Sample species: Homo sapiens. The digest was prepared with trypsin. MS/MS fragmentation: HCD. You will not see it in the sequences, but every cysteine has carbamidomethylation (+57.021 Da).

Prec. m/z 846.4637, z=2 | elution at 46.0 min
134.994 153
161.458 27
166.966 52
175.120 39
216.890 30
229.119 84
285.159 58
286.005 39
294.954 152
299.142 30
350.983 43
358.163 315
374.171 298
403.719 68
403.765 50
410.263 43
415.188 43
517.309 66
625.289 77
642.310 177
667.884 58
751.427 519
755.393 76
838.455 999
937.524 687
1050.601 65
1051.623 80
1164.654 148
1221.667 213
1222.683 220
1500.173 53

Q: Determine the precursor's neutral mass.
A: In daltons, 1690.913, from (m/z − 1.00728) × 2.

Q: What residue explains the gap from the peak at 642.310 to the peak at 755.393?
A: Here the gap is 113.083, a match for leucine or isoleucine (L/I) with its residue mass of 113.084.

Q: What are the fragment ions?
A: 175.120 is y1, 229.119 is b2, 285.159 is internal-LGN, 358.163 is b3, 517.309 is y5, 625.289 is b6-NH3, 642.310 is b6, 667.884 is y13++, 751.427 is y7, 755.393 is b7, 838.455 is y8, 937.524 is y9, 1050.601 is y10, 1164.654 is y11, 1221.667 is y12

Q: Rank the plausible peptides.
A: IDELGNLVSPHATGIR [almost certain, 99%]

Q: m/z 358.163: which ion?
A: Peak m/z 358.163 -> b3: the first 3 residues (IDE), charge 1+.

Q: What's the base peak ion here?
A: At m/z 838.455 the ion is y8, which denotes the last 8 residues (SPHATGIR), charge 1+.